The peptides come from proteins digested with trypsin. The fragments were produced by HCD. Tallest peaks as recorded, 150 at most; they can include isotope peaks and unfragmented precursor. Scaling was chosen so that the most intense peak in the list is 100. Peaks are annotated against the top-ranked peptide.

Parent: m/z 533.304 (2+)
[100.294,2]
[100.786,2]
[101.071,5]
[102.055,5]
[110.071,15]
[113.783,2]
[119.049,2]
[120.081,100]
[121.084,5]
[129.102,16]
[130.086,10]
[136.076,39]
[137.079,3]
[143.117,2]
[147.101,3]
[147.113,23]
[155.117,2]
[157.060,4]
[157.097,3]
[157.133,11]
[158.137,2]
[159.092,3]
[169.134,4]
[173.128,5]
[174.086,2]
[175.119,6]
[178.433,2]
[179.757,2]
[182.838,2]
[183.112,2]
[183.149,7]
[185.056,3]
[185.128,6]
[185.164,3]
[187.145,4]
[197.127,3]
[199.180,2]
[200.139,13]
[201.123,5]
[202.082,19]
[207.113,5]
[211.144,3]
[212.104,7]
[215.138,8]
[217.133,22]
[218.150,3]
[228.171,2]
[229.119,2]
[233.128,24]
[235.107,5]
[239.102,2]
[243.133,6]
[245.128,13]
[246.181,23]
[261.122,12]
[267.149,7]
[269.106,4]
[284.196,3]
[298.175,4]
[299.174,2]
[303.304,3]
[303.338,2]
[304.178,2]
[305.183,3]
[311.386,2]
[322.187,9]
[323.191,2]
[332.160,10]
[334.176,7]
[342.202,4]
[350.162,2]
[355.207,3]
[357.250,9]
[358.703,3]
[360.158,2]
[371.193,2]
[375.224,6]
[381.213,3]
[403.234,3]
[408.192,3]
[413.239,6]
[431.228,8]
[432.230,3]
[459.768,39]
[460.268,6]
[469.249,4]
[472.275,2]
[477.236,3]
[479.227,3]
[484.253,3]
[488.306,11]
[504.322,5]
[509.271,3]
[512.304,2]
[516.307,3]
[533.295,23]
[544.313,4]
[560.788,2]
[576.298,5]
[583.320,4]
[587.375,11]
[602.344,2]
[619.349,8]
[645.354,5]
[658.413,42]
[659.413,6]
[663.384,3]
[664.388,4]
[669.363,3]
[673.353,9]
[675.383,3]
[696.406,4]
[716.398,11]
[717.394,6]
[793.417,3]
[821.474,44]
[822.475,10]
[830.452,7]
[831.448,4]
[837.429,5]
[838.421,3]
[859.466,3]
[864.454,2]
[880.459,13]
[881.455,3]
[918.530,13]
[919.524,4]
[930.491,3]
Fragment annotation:
147.113,y1
246.181,y2
375.224,y3
488.306,y4
587.375,y5
658.413,y6
821.474,y7
918.530,y8
459.768,y8^2
245.128,b2
408.192,b3
479.227,b4
129.102,y1-H2O
130.086,y1-NH3
228.171,y2-H2O
217.133,a2
201.123,EV-CO internal
207.113,YA-CO internal
215.138,LE-CO internal
229.119,EV internal
233.128,PY-CO internal
235.107,YA internal
243.133,LE internal
261.122,PY internal
284.196,AVL internal
332.160,PYA internal
334.176,YAV internal
342.202,VLE internal
413.239,AVLE internal
431.228,PYAV internal
544.313,PYAVL internal
673.353,PYAVLE internal
102.055,imm(E)
120.081,imm(F)
136.076,imm(Y)
121.084,imm(F) 13C
137.079,imm(Y) 13C
432.230,PYAV internal 13C
460.268,y8^2 13C
659.413,y6 13C
822.475,y7 13C
Top candidate: FPYAVLEVK (99%)
Modified residues: none; Formula: C53H80N10O13; Calculated mass: 1064.5906 Da; Explained intensity: 60%; Bonds covered: 8 of 8; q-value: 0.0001; From protein: Vacuolar transporter chaperone complex subunit 4 (VTC4, Q59PH5); Protein's organism: Candida albicans; Stretches of unproven order: none